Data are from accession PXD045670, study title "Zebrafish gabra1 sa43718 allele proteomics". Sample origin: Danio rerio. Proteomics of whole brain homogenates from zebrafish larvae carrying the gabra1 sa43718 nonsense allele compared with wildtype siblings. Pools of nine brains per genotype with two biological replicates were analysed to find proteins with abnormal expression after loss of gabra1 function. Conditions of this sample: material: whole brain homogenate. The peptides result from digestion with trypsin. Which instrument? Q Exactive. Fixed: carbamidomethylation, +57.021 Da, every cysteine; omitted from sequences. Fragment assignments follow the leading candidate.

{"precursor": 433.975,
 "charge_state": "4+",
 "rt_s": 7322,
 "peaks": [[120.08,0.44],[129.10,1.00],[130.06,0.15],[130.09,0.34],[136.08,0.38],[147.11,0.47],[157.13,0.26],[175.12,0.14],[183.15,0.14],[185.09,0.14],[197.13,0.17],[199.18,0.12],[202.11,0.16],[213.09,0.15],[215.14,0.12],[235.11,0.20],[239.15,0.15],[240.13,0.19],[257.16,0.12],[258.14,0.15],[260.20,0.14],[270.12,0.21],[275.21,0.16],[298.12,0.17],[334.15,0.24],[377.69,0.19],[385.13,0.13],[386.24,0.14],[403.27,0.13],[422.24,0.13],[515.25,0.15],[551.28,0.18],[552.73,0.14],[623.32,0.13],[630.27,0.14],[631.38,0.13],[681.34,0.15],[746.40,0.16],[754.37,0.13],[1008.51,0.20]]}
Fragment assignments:
120.08,immonium F
129.10,y1-H2O
130.09,y1-NH3
147.11,y1
183.15,a2
275.21,y2
385.13,PDGD internal
386.24,y3-NH3
403.27,y3
631.38,y5
746.40,y6
1008.51,y8
Putative peptide: IPDGDKVDFDDIQKK
Match confidence: fairly high, 90%
Molecular formula: C76H121N19O27 | Theoretical neutral mass: 1731.8679 Da | Bond coverage: 6 of 14 | Organism: Danio rerio | Precursor neutral mass: 1731.871 Da